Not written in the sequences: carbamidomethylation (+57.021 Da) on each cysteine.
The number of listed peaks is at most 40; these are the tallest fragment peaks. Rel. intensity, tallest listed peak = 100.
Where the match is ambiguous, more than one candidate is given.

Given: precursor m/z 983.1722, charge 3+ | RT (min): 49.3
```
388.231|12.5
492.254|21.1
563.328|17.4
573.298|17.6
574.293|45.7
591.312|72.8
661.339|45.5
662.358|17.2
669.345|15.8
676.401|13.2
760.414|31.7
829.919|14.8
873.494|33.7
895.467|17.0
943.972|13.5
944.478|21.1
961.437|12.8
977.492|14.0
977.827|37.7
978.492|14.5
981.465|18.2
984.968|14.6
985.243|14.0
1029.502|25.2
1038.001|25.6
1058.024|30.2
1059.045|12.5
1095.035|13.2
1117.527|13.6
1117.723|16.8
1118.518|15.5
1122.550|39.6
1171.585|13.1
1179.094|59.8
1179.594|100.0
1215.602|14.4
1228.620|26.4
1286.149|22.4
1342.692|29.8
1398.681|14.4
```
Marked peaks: 388.23 is y3 +VNR | 661.34 is y5 +SW | 760.41 is y6 +V | 873.49 is y7 +I | 943.97 is y17++ | 1058.02 is y19++ +DL | 1122.55 is y20++ +E | 1179.09 is y21++ +L | 1228.62 is y22++ +V | 492.25 is b4 | 591.31 is b5 +V | 981.47 is b18++ | 1038.00 is b19++ +I | 573.30 is b5-H2O | 574.29 is b5-NH3 | 1215.60 is b11-H2O | 1029.50 is b19-NH3++ | 977.49 is precursor-NH3+++ | 944.48 is y17++ 13C | 977.83 is precursor-NH3+++ 13C | 1179.59 is y21++ 13C
Match: YTLNVLEDLGDGQKANDDIIVSWVNR
Assignment confidence: probable
Elemental formula: C129H203N35O44
Error: +7.6 ppm
Backbone bonds with an ion: 10 of 25
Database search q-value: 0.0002
Observed mass: 2946.495 Da

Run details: Sample: Ovis aries. The protease used was trypsin. Note that the instrument was timsTOF Pro.